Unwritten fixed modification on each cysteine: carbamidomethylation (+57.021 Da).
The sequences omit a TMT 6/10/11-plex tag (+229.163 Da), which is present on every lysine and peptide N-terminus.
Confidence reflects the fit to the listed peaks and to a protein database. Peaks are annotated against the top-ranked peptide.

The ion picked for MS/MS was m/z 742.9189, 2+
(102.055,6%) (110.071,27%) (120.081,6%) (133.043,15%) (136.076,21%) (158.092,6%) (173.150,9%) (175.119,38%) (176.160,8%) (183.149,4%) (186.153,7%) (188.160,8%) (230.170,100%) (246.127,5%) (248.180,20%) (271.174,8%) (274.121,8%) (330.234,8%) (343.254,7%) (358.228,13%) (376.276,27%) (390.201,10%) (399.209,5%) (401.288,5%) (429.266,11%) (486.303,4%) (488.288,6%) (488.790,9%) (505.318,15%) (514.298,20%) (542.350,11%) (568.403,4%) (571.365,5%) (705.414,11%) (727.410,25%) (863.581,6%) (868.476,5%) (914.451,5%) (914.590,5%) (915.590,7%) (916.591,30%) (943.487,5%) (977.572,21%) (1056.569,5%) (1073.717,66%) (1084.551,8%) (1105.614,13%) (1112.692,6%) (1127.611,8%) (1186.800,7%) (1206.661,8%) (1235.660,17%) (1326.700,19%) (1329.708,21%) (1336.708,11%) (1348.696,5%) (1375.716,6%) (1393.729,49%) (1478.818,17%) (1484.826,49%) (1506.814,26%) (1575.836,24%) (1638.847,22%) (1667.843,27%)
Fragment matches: 230.17 (cleaved tag) | 1484.83 (precursor) | 175.12 (y1) | 136.08 (immonium Y) | 358.23 (b1) | 429.27 (b2) | 542.35 (b3) | 705.41 (b4) | 1084.55 (b7) | 271.17 (y2-NH3) | 1127.61 (y9) | 330.23 (a1) | 158.09 (y1-NH3) | 102.06 (immonium E) | 1056.57 (y8) | 868.48 (b5) | 401.29 (y3) | 943.49 (y7)
Putative peptide: QALYYSELLR, probability 99%
Mods: only the fixed ones
Formula: C66[13C]4H110N15[15N]O19
Error: -0.4 ppm
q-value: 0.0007
From protein: Isoform 3 of Dystonin (DST, Q03001-3)
Position in protein: 2299-2308
Measured neutral mass: 1483.823 Da
Order not shown by the fragments: S6-E7

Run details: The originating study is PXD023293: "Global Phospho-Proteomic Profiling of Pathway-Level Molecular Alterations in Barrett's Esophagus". Taxonomy: Homo sapiens. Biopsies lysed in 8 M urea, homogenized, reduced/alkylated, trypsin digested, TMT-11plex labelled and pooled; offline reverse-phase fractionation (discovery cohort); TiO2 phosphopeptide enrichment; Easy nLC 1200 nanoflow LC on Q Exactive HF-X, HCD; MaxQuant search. Conditions of this sample: material: esophageal biopsy; multiplexed: Barrett's esophagus, paired adjacent normal and non-Barrett's control biopsies. Proteolysis: trypsin. Spectra from Q Exactive HF-X. Processing: isotope clusters collapsed and converted to charge 1; other peaks left as measured.